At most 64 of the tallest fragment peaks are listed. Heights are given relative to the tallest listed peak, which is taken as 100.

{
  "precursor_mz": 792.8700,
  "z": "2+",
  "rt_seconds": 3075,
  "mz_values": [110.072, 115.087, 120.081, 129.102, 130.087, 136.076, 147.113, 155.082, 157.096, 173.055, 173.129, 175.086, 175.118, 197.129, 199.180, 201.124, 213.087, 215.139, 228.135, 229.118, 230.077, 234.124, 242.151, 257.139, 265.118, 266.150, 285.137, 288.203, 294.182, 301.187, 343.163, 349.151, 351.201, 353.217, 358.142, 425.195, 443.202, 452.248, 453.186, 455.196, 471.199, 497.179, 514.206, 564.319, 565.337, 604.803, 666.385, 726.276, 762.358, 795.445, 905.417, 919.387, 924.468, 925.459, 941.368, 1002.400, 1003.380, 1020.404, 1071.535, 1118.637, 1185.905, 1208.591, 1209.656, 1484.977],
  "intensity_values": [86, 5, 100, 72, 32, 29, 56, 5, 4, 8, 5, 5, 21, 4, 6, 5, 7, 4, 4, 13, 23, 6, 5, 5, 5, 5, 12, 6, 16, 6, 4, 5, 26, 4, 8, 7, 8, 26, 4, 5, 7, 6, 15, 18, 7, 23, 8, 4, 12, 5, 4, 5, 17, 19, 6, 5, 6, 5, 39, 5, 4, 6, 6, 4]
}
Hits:
* (+43.01)-EGFHFEETLTGFK - 99%
Modified residues: carbamylation on the N-terminus; Formula: C73H101N17O23; Matched intensity: 67%; Protein's organism: Homo sapiens; Order taken from the database: none
Fragment ions: imm. H = 110.072 | imm. F = 120.081 | y1-H2O = 129.102 | y1-NH3 = 130.087 | y1 = 147.113 | b1 = 173.055 | internal-TL-H2O = 197.129 | internal-TL = 215.139 | b2 = 230.077 | internal-FH-CO = 257.139 | internal-FH = 285.137 | y2 = 294.182 | a3 = 349.151 | y3 = 351.201 | y4 = 452.248 | b4 = 514.206 | y5 = 565.337 | y10(2+) = 604.803 | y6 = 666.385 | y8 = 924.468 | b8-H2O = 1002.400 | b8 = 1020.404 | y9 = 1071.535 | y10 = 1208.591

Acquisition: organism=Homo sapiens. Experimental condition: material: lung tissue; clinical group: lung squamous cell carcinoma tumor; method: label-free LC-MS/MS, Q Exactive, basic reversed-phase fractionation; fraction: bRPLC fraction 06. Digestion protease: trypsin. Fragmentation was carried out by HCD.